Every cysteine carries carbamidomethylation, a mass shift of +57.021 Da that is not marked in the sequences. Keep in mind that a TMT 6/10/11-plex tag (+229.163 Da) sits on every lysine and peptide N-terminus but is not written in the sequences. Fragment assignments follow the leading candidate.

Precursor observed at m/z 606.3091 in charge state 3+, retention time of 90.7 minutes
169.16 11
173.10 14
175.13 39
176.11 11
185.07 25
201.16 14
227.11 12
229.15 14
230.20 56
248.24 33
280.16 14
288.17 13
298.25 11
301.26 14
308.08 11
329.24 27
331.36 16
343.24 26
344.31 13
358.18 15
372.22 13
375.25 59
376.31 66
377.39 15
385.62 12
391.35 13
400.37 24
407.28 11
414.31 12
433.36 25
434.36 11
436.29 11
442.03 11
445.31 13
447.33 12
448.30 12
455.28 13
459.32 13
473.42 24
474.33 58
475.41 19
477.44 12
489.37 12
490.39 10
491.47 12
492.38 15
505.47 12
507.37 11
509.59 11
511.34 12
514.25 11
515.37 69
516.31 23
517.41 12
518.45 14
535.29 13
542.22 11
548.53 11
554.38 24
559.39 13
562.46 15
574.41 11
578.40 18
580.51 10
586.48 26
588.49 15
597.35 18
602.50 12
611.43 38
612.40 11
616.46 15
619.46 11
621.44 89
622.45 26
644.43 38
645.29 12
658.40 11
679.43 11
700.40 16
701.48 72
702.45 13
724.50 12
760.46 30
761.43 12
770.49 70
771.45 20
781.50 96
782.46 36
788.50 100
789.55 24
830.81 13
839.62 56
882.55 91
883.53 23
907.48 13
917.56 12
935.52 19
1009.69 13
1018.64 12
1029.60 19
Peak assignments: {"y1 +R": 175.13, "y2 +I": 288.17, "y3 +S": 375.25, "y4 +V": 474.33, "y5 +F": 621.44, "y6 +C": 781.50, "y7 +T": 882.55, "y7(2+)": 442.03, "y8 +F": 1029.60, "b1 +V": 329.24, "b2 +A": 400.37, "b4 +DE": 644.43, "b5 +G": 701.48, "b6 +S": 788.50, "b7 +F": 935.52, "b6-18": 770.49, "b7-18": 917.56, "b3 or y8(2+)": 515.37, "y4+i": 475.41, "y5+i": 622.45, "b4+i": 645.29, "b5+i": 702.45, "b6-18+i": 771.45, "y6+i": 782.46, "b6+i": 789.55, "y7+i": 883.53}
Possible identities:
#1 VADEGSFTCFVSIR, probability 0.99
Modifications: only the fixed ones
Formula: C77[13C]4H126N19[15N]O25S
Calculated monoisotopic mass: 1815.9028 Da
Precursor mass error: +1.5 ppm
Matched intensity: 47%
Protein: CD276 antigen (CD276, Q5ZPR3)
Taxon: Homo sapiens

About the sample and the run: The sample was obtained from Homo sapiens. Digestion enzyme: trypsin. Fragmentation: HCD; instrument: Orbitrap Fusion. Low-resolution MS/MS; allow 0.5 m/z on fragment masses.